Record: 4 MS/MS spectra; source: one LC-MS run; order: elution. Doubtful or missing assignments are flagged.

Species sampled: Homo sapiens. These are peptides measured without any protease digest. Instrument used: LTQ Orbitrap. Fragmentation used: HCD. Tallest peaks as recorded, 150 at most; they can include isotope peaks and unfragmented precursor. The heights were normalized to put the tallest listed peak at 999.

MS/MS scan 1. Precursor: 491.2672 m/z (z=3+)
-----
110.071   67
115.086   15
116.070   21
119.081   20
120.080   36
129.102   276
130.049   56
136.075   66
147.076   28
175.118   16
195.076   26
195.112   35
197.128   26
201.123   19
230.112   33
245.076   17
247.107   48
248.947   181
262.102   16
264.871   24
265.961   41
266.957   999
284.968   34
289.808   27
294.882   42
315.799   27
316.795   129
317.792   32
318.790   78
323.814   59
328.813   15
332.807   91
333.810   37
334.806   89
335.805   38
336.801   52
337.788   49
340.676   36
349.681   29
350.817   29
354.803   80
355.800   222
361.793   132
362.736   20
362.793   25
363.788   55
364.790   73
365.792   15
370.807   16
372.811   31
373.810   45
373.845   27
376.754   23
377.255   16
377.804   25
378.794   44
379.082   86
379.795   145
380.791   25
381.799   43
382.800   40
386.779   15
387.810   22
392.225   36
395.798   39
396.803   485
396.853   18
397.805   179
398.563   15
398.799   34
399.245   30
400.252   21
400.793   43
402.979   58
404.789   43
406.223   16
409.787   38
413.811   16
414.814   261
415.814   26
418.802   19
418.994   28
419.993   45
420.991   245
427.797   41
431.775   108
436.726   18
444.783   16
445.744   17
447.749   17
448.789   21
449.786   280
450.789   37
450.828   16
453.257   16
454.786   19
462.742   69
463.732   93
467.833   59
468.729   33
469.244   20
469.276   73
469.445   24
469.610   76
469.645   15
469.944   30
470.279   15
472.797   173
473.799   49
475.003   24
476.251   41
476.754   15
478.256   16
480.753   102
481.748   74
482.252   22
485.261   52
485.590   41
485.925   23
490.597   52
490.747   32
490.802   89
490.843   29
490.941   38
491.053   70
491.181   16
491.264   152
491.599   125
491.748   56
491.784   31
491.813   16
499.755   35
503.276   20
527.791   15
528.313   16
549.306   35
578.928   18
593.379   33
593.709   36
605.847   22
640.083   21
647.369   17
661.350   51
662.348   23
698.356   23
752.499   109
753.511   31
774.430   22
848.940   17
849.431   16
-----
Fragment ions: 491.264 = p 3+; 491.599 = p 3+ isotope; 485.261 = b9 2+; 661.350 = y6; 485.590 = p-NH3 3+; 476.251 = b9-H2O 2+; 340.676 = b6-H2O 2+; 549.306 = b10 2+; 399.245 = b3; 349.681 = b6 2+; 698.356 = b6; 485.925 = p-NH3 3+ isotope; 662.348 = y6 isotope; 774.430 = y7; 605.847 = b11 2+; 503.276 = y4; 436.726 = y8-NH3 2+; 245.076 = y2-NH3; 406.223 = b7 2+; 262.102 = y2; 476.754 = b9-H2O 2+ isotope
Call: RNKPSDLGTKLQD
Certainty: probable, 90%

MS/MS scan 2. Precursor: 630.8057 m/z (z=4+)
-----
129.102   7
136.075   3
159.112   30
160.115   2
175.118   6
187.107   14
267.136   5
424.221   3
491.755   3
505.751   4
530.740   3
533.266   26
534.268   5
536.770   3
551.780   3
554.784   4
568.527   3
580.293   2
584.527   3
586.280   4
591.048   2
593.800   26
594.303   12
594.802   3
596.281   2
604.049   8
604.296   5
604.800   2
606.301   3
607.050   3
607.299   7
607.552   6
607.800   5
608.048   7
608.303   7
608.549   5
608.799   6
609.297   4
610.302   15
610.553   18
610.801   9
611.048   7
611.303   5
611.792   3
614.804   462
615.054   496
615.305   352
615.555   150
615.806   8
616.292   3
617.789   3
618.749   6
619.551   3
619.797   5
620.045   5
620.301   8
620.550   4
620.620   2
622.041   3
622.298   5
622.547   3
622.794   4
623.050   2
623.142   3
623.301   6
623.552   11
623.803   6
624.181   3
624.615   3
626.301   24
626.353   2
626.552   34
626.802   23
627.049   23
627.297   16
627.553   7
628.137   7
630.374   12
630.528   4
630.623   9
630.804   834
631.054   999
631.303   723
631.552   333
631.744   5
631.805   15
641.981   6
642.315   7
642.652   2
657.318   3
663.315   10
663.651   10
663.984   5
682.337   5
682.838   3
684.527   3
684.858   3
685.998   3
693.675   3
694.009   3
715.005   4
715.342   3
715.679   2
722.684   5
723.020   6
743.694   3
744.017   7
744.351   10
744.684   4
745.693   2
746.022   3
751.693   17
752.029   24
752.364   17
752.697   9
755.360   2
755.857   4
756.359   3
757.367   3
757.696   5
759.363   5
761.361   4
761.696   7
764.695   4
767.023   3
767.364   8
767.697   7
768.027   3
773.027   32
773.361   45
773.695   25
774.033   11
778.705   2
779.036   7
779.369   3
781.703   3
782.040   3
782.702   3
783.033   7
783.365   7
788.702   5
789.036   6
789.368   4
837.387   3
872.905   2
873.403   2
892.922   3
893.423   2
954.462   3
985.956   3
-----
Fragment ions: 631.054 = p 4+ isotope; 630.804 = p 4+; 631.303 = p 4+ 2nd isotope; 615.054 = p-CH4SO 4+ isotope; 614.804 = p-CH4SO 4+; 615.305 = p-CH4SO 4+ 2nd isotope; 631.552 = p 4+ 3rd isotope; 615.555 = p-CH4SO 4+ 3rd isotope; 626.552 = p-NH3 4+; 159.112 = a2; 533.266 = y5; 626.301 = p-H2O 4+; 626.802 = p-NH3 4+ isotope; 627.049 = p-NH3 4+ 2nd isotope; 627.297 = p-NH3 4+ 3rd isotope; 187.107 = b2; 663.651 = b19 3+ isotope; 663.315 = b19 3+; 783.033 = b23 3+ isotope; 783.365 = b23 3+ 2nd isotope; 608.303 = y17 3+; 779.036 = y22 3+ isotope; 175.118 = y1; 682.337 = y14 2+; 663.984 = b19 3+ 2nd isotope; 534.268 = y5 isotope; 267.136 = y5 2+; 505.751 = b9 2+; 755.857 = y15 2+; 779.369 = y22 3+ 2nd isotope; 551.780 = y11 2+; 985.956 = b19-NH3 2+; 682.838 = y14 2+ isotope; 837.387 = b16 2+; 782.702 = b23 3+; 136.075 = imm(Y); 424.221 = y8 2+; 756.359 = y15 2+ isotope; 160.115 = a2 isotope; 778.705 = y22 3+; 580.293 = y12 2+; 872.905 = b17 2+; 873.403 = b17 2+ isotope
Call: SVSSSSYRRM(ox)FGGPGTASRPSSSR
Certainty: uncertain, 60%
Other candidates: other (uncertain, 40%)

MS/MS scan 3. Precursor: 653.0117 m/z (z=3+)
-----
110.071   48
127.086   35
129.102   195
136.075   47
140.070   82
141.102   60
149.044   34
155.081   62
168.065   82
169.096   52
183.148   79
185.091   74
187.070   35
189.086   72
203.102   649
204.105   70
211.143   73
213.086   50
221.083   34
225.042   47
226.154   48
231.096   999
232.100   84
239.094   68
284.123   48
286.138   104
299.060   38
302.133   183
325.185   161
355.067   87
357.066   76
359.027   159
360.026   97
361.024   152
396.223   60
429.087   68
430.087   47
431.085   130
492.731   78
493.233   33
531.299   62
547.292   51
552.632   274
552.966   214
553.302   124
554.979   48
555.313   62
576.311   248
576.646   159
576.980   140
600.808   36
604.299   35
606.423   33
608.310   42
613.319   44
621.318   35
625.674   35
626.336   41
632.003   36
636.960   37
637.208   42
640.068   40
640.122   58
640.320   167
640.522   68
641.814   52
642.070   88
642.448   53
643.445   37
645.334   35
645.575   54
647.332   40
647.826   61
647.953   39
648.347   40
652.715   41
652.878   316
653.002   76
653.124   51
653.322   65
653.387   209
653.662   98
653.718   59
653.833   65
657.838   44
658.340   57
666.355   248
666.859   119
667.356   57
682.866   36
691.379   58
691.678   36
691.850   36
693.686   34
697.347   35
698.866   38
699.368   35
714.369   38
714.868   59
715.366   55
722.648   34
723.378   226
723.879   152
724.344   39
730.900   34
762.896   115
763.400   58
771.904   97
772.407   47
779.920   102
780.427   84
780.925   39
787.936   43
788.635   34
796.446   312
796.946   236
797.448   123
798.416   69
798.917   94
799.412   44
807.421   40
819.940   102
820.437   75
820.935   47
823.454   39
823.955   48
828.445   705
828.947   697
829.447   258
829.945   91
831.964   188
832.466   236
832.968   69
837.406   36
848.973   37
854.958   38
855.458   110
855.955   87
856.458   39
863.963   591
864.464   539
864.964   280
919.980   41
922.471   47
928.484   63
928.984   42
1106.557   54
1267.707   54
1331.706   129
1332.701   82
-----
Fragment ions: 231.096 = b2; 828.445 = y14 2+; 828.947 = y14 2+ isotope; 203.102 = a2; 863.963 = y15 2+; 864.464 = y15 2+ isotope; 796.446 = y14-CH4SO 2+; 864.964 = y15 2+ 2nd isotope; 552.632 = y14 3+; 829.447 = y14 2+ 2nd isotope; 666.355 = y11 2+; 576.311 = y15 3+; 832.466 = y15-CH4SO 2+ isotope; 796.946 = y14-CH4SO 2+ isotope; 552.966 = y14 3+ isotope; 831.964 = y15-CH4SO 2+; 302.133 = b3; 325.185 = internal-PLN; 576.646 = y15 3+ isotope; 576.980 = y15 3+ 2nd isotope; 1331.706 = y11; 553.302 = y14 3+ 2nd isotope; 797.448 = y14-CH4SO 2+ 2nd isotope; 666.859 = y11 2+ isotope; 855.458 = y15-NH3 2+; 779.920 = y13 2+; 829.945 = y14 2+ 3rd isotope; 855.955 = y15-NH3 2+ isotope; 232.100 = b2 isotope; 780.427 = y13 2+ isotope; 1332.701 = y11 isotope; 183.148 = internal-PL-CO; 211.143 = internal-PL; 204.105 = a2 isotope; 832.968 = y15-CH4SO 2+ 2nd isotope; 928.484 = y16 2+; 141.102 = internal-AP-CO; 396.223 = internal-APLN; 714.868 = y12-NH3 2+; 667.356 = y11 2+ 2nd isotope; 658.340 = y11-NH3 2+ isotope; 715.366 = y12-NH3 2+ isotope; 1106.557 = y9; 1267.707 = y11-CH4SO; 169.096 = internal-AP; 213.086 = b2-H2O; 226.154 = internal-PK; 284.123 = b3-H2O; 657.838 = y11-NH3 2+; 928.984 = y16 2+ isotope; 647.332 = p-NH3 3+; 856.458 = y15-NH3 2+ 2nd isotope; 780.925 = y13 2+ 2nd isotope; 714.369 = y12-H2O 2+; 854.958 = y15-H2O 2+
Call: TEAPLNPKANREKM(ox)TQI
Certainty: secure, 99%

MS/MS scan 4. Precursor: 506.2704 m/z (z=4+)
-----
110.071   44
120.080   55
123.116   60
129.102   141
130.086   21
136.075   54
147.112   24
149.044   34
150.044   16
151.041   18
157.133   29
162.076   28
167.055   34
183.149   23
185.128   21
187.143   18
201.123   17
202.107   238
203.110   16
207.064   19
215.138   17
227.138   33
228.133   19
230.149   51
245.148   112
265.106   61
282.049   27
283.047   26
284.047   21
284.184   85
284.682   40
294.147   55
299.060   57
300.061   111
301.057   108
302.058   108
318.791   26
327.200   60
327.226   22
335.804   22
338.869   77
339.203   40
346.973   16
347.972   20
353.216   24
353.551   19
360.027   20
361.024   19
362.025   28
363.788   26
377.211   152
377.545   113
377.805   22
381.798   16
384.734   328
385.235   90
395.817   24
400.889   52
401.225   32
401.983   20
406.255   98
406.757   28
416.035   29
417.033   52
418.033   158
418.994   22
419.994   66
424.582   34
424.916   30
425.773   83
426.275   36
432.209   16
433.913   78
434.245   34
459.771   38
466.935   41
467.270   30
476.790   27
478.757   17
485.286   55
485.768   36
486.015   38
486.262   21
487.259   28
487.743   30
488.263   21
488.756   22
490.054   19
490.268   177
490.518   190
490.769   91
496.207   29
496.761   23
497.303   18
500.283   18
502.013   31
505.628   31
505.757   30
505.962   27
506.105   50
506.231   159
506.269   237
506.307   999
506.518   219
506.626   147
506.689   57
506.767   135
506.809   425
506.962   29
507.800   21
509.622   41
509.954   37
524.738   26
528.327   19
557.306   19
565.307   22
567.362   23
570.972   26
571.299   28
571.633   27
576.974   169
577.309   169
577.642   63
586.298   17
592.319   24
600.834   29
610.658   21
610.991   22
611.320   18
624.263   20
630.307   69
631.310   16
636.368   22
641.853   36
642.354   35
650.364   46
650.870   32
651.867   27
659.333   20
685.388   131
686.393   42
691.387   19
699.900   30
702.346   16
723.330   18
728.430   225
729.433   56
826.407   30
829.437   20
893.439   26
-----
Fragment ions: 506.269 = p 4+; 506.518 = p 4+ isotope; 490.518 = p-CH4SO 4+ isotope; 490.268 = p-CH4SO 4+; 577.309 = b15 3+ isotope; 576.974 = b15 3+; 377.211 = b9 3+; 129.102 = y1-H2O; 506.767 = p 4+ 2nd isotope; 377.545 = b9 3+ isotope; 490.769 = p-CH4SO 4+ 2nd isotope; 433.913 = b11 3+; 338.869 = b8 3+; 577.642 = b15 3+ 2nd isotope; 327.200 = internal-VVQ; 294.147 = y2; 120.080 = imm(F); 400.889 = b10 3+; 230.149 = y2-CH4SO; 650.364 = b11 2+; 466.935 = b12 3+; 509.622 = b13 3+; 339.203 = b8 3+ isotope; 509.954 = b13 3+ isotope; 641.853 = b11-NH3 2+; 642.354 = b11-NH3 2+ isotope; 434.245 = b11 3+ isotope; 401.225 = b10 3+ isotope; 650.870 = b11 2+ isotope; 502.013 = p-NH3 4+; 699.900 = b12 2+; 467.270 = b12 3+ isotope; 496.207 = y4; 600.834 = b10 2+; 893.439 = y8; 147.112 = y1; 592.319 = b10-NH3 2+; 565.307 = b9 2+; 130.086 = y1-NH3; 659.333 = y6-CH4SO; 829.437 = y8-CH4SO; 624.263 = y5; 691.387 = b12-NH3 2+; 723.330 = y6; 432.209 = y4-CH4SO
Call: RLIGRRFDDAVVQSDM(ox)K
Certainty: secure, 99%